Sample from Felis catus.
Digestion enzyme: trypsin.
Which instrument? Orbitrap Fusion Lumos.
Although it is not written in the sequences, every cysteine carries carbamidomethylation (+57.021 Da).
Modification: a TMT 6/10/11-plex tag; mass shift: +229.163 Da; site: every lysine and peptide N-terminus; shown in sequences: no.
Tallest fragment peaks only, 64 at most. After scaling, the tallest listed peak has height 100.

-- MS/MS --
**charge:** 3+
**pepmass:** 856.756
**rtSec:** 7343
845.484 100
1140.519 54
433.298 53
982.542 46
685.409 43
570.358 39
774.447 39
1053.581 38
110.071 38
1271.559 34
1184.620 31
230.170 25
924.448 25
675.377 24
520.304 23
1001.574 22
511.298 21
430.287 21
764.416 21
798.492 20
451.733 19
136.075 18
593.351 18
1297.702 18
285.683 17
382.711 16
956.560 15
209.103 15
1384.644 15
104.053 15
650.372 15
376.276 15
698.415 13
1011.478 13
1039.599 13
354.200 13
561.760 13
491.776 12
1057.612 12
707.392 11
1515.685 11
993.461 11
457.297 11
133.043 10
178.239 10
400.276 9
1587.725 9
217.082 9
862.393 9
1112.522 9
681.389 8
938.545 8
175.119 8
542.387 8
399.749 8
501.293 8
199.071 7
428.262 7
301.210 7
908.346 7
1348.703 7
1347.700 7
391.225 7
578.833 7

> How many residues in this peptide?
Number of residues: 22.

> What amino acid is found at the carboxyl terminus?
Arginine, written R.

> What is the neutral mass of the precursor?
The neutral mass is 2567.246 Da, from (m/z − 1.00728) × 3.

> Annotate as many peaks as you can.
y1 +R (175.119) | y6 (675.377) | y7 +V (774.447) | y8 +A (845.484) | y9 +H (982.542) | y9^2+ (491.776) | y10 +A (1053.581) | y11 +M (1184.620) | y12 +L (1297.702) | b2 +TV (430.287) | b3 +Y (593.351) | b4 +G (650.372) | b5 +G (707.392) | b6 +G (764.416) | b7 +C (924.448) | b8 +S (1011.478) | b9 +E (1140.519) | b10 +M (1271.559) | b11 +L (1384.644) | b12 +M (1515.685) | b14^2+ +AH (862.393) | y4-18 (428.262) | b8-18 (993.461) | a9 (1112.522) | int(SE-18) (199.071) | int(AH) (209.103) | int(SE) (217.082) | imm(M) (104.053) | imm(H) (110.071) | imm(C(cam)) (133.043) | imm(Y) (136.075) | cleaved tag (230.170)

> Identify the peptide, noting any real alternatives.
{"TVYGGGCSEMLMAHAVTQLASR": "99%"}

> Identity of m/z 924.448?
m/z 924.448 is assigned as b7, that is, the first 7 residues (TVYGGGC), charge 1+.

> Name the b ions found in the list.
b2, b3, b4, b5, b6, b7, b8, b9, b10, b11, b12 and b14.

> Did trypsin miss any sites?
None were missed.

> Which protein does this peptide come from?
T-complex protein 1 subunit beta (CCT2, A0ABI7WXP9), residues 406 to 427.